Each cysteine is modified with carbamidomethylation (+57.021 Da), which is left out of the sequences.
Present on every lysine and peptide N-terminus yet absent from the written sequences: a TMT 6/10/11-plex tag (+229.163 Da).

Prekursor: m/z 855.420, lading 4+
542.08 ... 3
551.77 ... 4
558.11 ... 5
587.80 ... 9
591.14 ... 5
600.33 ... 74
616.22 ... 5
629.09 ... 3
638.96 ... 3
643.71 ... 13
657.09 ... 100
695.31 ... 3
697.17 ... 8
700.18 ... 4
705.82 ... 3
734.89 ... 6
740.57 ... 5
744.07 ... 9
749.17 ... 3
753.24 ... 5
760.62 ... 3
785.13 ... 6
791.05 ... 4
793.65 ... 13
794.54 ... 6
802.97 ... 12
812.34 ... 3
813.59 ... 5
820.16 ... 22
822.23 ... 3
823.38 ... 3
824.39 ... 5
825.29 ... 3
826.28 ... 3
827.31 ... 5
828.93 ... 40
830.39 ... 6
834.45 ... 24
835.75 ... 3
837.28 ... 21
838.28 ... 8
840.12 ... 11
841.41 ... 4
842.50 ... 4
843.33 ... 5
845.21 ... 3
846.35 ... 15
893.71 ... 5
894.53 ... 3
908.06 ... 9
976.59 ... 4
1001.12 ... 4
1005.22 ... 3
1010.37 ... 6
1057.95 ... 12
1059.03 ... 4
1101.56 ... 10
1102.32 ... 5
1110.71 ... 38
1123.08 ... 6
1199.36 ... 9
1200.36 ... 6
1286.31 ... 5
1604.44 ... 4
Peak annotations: 542.08 is b3+ | 551.77 is y11++ | 558.11 is y5-H2O+ | 587.80 is b9++ | 600.33 is y12++ | 643.71 is y13++ | 744.07 is y15++ | 802.97 is b13++ or y8-H2O+ | 812.34 is b6-H2O+ | 830.39 is b6+ | 846.35 is b14++ | 908.06 is y18++ or y9+ | 1005.22 is y10+ | 1010.37 is b17++ | 1057.95 is b18-H2O++ | 1101.56 is b19-H2O++ | 1110.71 is b19++ | 1123.08 is y22++ | 1199.36 is y12+ | 1200.36 is y12+ 13C | 1604.44 is b13+
Potential peptides:
- AIQAGCSQEEDSVSLQSLSPPPSTGSLSNSR - 0.90
Modified residues: only the fixed ones
Formula: C137[13C]4H233N40[15N]O55S
Intensity explained: 40%
Backbone bonds with an ion: 11 of 30
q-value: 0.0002
Protein match: Disks large-associated protein 4 (Dlgap4, B1AZP2)
Position in protein: 516-546
Species: Mus musculus
Precursor neutral mass: 3417.651 Da

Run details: The sample was sourced from Mus musculus. enzyme=trypsin. The data were collected using CID fragmentation. Expect fragment mass errors of up to 0.5 m/z.